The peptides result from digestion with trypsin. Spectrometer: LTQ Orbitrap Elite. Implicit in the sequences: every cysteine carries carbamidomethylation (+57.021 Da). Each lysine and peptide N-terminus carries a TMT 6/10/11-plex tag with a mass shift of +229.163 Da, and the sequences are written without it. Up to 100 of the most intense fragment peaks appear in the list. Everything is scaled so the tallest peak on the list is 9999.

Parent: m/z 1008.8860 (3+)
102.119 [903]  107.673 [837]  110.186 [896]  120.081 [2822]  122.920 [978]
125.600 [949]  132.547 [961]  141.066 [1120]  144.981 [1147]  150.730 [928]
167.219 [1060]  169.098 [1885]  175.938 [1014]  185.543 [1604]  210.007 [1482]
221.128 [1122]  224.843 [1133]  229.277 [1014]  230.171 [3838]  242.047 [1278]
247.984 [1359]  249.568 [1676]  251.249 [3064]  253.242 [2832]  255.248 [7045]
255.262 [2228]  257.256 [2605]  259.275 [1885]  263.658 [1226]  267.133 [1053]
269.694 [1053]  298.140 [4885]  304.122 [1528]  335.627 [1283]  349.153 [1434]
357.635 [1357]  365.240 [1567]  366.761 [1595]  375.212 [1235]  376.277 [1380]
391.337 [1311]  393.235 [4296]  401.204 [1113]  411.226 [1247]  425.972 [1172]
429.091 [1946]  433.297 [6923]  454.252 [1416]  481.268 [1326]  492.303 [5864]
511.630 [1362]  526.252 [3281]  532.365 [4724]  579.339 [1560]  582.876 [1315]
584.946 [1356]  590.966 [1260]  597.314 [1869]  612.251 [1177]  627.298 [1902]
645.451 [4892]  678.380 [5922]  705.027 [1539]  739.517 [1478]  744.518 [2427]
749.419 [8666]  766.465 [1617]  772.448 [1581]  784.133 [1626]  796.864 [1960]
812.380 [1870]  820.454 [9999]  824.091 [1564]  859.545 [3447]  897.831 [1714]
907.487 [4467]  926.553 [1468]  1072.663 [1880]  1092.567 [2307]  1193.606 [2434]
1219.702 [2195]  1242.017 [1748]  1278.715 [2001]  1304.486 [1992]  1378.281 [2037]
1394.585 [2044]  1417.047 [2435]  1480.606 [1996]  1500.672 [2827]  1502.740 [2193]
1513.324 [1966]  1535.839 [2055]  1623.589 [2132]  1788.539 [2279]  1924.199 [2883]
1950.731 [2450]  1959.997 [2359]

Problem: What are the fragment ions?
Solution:
- 376.28: y1
- 433.30: y2
- 532.37: y3
- 645.45: y4
- 744.52: y5
- 859.55: y6
- 393.24: b1
- 492.30: b2
- 678.38: b3
- 749.42: b4
- 820.45: b5
- 907.49: b6
- 1092.57: b9
- 1193.61: b10
- 365.24: a1
- 298.14: internal PAE
- 349.15: internal FNS
- 411.23: internal PAEI
- 526.25: internal PAEID
- 120.08: imm F
- 230.17: cleaved tag

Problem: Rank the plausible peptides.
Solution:
* YVWAASAGGTFNSITPAEIDVLVGK (almost certain)

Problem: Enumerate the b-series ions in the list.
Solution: b1, b2, b3, b4, b5, b6, b9 and b10.

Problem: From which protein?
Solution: Profilin (A0A3Q2DDB5), residues 29 to 53.

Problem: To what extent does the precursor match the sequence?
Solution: The deviation from the calculated m/z of 1008.8864 is -0.4 ppm.

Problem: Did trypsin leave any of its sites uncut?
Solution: Zero missed sites.